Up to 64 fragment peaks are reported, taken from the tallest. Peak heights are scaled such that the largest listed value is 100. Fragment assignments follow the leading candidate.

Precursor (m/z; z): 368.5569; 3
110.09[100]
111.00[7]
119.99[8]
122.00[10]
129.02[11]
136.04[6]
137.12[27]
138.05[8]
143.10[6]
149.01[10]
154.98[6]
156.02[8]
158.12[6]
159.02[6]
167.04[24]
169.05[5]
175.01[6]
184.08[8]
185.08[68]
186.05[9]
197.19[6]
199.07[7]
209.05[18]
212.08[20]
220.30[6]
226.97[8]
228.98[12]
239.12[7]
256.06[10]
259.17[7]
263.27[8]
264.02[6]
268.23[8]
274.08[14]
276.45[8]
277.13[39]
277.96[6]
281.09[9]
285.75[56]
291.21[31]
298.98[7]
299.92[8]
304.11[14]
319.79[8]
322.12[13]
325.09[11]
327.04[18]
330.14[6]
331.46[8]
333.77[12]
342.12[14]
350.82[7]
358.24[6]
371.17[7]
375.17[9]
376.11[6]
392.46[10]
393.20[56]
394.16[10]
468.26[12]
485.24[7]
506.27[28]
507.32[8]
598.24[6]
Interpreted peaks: [(185.08, "y1"), (322.12, "y2"), (393.20, "y3"), (506.27, "y4"), (274.08, "b2"), (371.17, "b3"), (485.24, "b4"), (598.24, "b5"), (167.04, "y1-18"), (304.11, "y2-18"), (375.17, "y3-18"), (110.09, "H immonium"), (394.16, "y3 13C"), (507.32, "y4 13C")]
Assignment: HK(+8.01)PNLIAHR(+10.01) 0.99
PTMs: a heavy SILAC label on K2 and a heavy SILAC label on R9 | From protein: DNA-binding protein REPIN1 (REPIN1, Q9BWE0) | Observed mass: 1102.649 Da

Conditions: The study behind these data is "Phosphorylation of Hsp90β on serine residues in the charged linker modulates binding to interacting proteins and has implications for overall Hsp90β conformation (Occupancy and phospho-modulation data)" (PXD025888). The sample was sourced from Homo sapiens. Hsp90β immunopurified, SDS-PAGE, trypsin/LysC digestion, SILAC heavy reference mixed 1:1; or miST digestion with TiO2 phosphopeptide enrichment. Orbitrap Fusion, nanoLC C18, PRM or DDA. Data were collected on Orbitrap Fusion. Expect fragment mass errors of up to 0.5 m/z.